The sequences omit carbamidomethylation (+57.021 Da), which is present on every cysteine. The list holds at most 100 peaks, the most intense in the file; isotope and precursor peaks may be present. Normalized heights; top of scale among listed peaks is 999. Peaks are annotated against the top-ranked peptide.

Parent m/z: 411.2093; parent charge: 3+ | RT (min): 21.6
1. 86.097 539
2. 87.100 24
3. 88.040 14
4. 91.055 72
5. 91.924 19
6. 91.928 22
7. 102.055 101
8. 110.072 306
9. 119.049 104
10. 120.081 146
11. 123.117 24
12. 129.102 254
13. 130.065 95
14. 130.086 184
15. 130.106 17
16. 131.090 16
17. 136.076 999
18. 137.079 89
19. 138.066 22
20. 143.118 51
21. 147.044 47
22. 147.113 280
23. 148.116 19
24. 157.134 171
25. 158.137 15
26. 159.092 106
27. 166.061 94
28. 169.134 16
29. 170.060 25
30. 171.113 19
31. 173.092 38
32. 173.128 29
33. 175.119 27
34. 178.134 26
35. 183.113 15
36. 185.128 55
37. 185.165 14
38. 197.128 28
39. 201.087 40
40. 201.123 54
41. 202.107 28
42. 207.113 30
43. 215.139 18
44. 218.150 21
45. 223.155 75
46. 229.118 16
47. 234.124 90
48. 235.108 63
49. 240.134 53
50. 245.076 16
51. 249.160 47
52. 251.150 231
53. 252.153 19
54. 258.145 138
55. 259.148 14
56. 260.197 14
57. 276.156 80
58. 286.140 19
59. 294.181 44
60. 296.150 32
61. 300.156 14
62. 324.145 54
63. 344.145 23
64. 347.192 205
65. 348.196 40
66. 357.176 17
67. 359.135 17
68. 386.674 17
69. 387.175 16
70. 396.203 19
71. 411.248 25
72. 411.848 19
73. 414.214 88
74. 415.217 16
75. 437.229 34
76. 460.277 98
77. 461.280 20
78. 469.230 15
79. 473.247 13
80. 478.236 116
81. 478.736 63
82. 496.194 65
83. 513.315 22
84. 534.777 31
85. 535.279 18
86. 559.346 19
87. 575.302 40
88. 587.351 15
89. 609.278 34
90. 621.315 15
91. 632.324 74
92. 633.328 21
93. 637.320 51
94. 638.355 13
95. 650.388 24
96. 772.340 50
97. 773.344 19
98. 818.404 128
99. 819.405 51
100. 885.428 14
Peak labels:
ion	m/z
imm. L/I	86.097
imm. L/I+i	87.100
imm. D	88.040
imm. E	102.055
imm. H	110.072
y1-H2O	129.102
y1-NH3	130.086
y1-H2O+i	130.106
y1-NH3+i	131.090
imm. Y	136.076
imm. Y+i	137.079
y1	147.113
y1+i	148.116
int. LA-CO	157.134
int. LA-CO+i	158.137
imm. W	159.092
int. AE-CO	173.092
int. LA	185.128
int. AE	201.087
int. DL-CO	201.123
int. LH-CO	223.155
int. DL	229.118
a2	249.160
int. LH	251.150
int. LH+i	252.153
y2-H2O	258.145
y2-H2O+i	259.148
y2	276.156
int. GDL	286.140
int. HW-CO	296.150
int. DLA	300.156
int. HW	324.145
y3	347.192
y3+i	348.196
int. GDLA	357.176
int. WGD	359.135
b6^2	386.674
b6^2+i	387.175
b3-H2O	396.203
b3	414.214
b3+i	415.217
int. LHW	437.229
y4	460.277
y4+i	461.280
y8-H2O^2	469.230
y8^2	478.236
y8^2+i	478.736
int. HWGD	496.194
y9^2	534.777
y9^2+i	535.279
y5	575.302
y6	632.324
y6+i	633.328
b6	772.340
b6+i	773.344
y7	818.404
y7+i	819.405
b7	885.428
Leading candidate: YLHWGDLAEK
Estimated confidence: 99%
Precursor error: +2.2 ppm
Matched intensity: 78%
Cleavages seen: 9 of 9
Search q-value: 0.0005
Source protein: Rubrerythrin (Cthe_1771, A3DGB3)
Taxon: Acetivibrio thermocellus
Precursor neutral mass: 1230.606 Da
Residues whose order the peaks leave open: none

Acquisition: Recorded for this sample: organism: SEM1b microbial consortium (Ruminiclostridium thermocellum, Coprothermobacter proteolyticus, Methanothermobacter thermautotrophicus and others); material: cells from culture; medium: spruce cellulose medium; time: 13 h. Proteins were digested with trypsin. Recorded with HCD fragmentation (instrument: Q Exactive).